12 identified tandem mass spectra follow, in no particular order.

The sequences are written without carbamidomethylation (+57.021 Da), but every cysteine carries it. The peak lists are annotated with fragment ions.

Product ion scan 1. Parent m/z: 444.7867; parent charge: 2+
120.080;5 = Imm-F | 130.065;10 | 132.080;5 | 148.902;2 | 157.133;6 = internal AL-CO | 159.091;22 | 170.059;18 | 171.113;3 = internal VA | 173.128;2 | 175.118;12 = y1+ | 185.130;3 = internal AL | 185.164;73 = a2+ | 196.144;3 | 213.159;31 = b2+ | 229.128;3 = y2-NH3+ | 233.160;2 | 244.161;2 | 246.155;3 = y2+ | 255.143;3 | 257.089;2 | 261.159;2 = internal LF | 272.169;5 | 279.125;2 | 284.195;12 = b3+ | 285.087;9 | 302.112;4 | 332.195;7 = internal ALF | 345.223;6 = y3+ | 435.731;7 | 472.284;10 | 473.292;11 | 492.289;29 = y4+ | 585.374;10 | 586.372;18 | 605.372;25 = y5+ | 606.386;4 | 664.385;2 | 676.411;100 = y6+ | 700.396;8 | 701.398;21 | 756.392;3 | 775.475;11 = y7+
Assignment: LVALFVAR
Conf.: confident, 99%

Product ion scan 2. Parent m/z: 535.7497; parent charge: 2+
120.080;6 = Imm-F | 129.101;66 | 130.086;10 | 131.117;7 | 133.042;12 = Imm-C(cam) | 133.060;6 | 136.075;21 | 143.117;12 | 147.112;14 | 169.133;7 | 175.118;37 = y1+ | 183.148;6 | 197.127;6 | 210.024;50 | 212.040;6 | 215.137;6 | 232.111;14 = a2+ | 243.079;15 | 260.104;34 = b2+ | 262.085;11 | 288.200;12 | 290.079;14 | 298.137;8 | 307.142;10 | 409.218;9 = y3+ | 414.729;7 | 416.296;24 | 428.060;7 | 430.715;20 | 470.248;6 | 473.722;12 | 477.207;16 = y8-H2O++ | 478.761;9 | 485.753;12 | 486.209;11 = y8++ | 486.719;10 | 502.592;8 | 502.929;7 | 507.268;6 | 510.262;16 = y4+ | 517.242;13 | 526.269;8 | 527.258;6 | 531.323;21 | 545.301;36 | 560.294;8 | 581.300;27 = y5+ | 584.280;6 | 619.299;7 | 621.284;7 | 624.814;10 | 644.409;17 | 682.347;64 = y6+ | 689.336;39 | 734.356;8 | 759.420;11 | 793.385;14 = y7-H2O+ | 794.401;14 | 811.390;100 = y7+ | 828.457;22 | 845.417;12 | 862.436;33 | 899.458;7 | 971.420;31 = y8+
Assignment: VCETATSFR
Conf.: confident, 99%

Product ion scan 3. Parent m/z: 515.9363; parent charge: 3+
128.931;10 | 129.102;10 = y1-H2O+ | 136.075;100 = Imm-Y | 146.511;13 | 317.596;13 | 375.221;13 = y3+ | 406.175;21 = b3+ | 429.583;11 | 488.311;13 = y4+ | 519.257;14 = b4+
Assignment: YNQIVYNYLDIK
Conf.: fairly confident, 90%

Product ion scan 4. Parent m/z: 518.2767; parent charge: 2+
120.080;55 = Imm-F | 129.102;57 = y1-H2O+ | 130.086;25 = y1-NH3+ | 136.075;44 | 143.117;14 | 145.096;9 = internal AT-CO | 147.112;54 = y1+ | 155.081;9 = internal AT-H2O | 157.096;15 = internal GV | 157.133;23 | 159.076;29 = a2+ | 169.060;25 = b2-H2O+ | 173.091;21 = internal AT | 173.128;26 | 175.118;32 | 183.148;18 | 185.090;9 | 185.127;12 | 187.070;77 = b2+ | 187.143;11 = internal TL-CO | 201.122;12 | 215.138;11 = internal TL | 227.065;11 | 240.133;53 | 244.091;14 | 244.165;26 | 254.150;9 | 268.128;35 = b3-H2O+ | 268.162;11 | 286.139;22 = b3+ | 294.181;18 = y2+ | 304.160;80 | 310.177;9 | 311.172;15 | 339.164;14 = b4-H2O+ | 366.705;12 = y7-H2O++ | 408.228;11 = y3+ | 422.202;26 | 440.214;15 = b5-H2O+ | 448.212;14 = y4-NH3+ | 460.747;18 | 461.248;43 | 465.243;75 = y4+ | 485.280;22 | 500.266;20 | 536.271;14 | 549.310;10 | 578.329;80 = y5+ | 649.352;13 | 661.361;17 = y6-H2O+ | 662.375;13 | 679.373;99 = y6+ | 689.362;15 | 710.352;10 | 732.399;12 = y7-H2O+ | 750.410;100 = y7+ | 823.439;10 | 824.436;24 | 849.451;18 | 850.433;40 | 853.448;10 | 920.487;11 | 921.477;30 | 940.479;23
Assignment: EGVATLGNFK
Conf.: confident, 99%

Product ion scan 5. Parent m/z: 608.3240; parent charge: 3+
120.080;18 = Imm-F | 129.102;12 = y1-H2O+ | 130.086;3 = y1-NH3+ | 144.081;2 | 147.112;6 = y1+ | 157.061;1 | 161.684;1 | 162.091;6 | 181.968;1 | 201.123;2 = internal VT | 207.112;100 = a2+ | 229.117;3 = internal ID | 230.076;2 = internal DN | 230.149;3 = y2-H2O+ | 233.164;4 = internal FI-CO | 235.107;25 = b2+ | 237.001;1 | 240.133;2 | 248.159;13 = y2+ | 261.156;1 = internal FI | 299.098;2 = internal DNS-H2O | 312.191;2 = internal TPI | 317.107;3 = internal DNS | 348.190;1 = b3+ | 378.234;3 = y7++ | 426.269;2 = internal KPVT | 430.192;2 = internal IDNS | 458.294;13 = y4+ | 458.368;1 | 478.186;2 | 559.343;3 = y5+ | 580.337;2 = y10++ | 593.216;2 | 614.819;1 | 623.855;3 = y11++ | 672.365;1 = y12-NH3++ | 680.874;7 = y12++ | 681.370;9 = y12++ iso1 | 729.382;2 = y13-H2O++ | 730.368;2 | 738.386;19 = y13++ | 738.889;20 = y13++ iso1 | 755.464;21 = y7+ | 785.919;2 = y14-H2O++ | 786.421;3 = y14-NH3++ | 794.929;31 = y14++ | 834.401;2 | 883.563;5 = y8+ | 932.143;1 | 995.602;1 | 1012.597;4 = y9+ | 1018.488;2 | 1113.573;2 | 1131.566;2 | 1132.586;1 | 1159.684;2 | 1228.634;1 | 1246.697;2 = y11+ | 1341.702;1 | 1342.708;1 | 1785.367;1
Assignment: SFIDNSFEKPVTPITK
Conf.: confident, 99%

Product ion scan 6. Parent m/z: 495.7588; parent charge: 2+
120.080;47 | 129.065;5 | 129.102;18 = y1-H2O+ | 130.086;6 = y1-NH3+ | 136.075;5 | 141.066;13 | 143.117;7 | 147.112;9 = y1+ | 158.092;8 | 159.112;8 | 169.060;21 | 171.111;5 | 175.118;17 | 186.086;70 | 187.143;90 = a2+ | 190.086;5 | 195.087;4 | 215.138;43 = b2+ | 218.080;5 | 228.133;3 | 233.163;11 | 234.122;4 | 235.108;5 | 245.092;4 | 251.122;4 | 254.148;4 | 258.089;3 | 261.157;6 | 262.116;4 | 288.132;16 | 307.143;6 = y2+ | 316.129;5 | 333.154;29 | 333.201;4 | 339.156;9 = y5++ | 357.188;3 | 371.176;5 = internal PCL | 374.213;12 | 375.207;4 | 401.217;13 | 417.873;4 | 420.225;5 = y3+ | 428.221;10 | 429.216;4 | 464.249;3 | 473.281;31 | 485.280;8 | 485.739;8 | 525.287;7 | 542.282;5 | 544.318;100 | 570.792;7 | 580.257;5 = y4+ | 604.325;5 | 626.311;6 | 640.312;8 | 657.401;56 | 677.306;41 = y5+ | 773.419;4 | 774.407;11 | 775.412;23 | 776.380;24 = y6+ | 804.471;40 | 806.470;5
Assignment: TIVPCLCK
Conf.: confident, 99%

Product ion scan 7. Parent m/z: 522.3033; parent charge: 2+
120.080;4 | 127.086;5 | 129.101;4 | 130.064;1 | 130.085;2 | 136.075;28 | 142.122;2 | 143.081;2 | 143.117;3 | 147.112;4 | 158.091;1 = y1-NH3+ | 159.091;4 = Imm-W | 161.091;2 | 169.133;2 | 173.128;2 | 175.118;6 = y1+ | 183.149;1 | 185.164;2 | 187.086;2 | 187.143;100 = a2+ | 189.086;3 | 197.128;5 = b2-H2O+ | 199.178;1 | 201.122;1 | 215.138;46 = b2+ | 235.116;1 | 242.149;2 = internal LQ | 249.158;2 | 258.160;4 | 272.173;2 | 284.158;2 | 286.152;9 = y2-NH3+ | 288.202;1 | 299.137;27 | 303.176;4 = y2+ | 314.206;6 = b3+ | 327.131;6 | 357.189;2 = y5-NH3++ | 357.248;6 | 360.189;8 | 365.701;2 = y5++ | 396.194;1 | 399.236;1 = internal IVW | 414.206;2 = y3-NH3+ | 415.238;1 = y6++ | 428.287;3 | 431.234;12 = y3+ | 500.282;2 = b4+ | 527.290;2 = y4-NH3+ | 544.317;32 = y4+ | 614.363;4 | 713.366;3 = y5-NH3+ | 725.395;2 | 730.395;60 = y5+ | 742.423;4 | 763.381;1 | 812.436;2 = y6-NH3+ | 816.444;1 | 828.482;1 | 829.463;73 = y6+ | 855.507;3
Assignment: TIVWLQQR
Conf.: confident, 99%

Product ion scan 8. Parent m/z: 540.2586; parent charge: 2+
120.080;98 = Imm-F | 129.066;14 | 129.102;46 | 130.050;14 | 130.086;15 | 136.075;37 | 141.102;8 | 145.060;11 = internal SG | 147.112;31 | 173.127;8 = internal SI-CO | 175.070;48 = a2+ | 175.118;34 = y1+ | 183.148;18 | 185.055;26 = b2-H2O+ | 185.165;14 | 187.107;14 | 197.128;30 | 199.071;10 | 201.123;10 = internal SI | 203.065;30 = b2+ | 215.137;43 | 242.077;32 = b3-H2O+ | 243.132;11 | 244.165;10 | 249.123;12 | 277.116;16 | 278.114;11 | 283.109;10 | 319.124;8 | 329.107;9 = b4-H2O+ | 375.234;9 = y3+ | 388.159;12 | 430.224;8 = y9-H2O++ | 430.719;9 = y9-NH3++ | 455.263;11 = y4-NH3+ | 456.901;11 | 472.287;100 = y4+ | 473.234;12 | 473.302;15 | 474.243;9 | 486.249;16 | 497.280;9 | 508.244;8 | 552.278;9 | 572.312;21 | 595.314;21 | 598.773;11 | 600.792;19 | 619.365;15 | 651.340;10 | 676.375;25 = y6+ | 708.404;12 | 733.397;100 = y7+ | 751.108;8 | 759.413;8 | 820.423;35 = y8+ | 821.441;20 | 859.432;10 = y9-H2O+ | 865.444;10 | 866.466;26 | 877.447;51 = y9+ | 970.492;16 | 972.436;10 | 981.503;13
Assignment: DSGSGGFPSIR
Conf.: confident, 99%

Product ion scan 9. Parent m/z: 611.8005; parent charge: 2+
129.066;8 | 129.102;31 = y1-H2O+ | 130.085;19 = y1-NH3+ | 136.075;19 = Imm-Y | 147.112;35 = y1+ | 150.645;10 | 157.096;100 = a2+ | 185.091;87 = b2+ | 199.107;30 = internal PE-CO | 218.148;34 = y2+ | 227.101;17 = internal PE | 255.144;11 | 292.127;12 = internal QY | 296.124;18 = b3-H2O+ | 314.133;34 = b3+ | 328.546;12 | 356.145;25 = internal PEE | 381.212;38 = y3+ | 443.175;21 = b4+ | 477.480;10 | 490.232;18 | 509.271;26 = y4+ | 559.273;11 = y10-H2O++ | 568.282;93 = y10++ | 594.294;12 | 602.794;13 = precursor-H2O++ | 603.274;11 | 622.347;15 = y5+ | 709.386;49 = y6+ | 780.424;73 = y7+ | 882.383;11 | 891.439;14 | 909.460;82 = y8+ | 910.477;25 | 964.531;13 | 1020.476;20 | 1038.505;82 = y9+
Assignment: SPEEASLQYAK
Conf.: confident, 99%

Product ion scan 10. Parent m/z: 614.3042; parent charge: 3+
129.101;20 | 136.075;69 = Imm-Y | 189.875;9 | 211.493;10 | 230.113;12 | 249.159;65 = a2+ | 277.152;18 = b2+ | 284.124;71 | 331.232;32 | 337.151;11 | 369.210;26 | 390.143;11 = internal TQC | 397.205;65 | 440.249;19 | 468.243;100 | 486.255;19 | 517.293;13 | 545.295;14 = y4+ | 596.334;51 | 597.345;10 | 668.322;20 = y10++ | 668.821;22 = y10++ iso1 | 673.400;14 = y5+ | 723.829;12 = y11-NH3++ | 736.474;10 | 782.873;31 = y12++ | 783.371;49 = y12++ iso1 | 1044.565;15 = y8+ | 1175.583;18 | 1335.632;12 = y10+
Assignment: YITQCMEEIKQELR
Conf.: fairly confident, 90%

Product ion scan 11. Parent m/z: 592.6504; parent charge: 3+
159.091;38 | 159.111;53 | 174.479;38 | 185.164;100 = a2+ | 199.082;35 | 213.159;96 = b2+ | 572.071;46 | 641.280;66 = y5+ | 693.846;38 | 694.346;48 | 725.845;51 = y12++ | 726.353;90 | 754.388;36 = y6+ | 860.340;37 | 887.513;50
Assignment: LVIPPLM(+15.99)NQISEYSR
Conf.: fairly confident, 90%

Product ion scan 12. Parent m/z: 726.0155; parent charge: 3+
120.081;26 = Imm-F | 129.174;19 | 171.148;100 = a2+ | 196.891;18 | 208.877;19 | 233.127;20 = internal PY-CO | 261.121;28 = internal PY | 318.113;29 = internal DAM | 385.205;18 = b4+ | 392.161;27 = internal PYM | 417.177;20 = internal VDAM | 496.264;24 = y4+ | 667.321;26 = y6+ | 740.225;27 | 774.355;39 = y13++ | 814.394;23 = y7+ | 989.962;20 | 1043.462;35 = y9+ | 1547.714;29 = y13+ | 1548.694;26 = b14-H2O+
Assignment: VVDAMLPYMINDFGNPHSR
Conf.: fairly confident, 90%

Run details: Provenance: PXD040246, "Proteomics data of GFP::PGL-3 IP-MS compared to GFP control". The sample under study is from Caenorhabditis elegans. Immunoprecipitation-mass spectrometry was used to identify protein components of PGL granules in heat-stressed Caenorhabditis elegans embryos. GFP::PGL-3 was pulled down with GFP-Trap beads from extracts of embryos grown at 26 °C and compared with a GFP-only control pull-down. The sample: material: embryos; treatment: heat stress (26 °C); extract: GFP-Trap immunoprecipitation. The proteins had been digested by trypsin. Mass spectrometer: Orbitrap Exploris 480. Fragmentation method: HCD.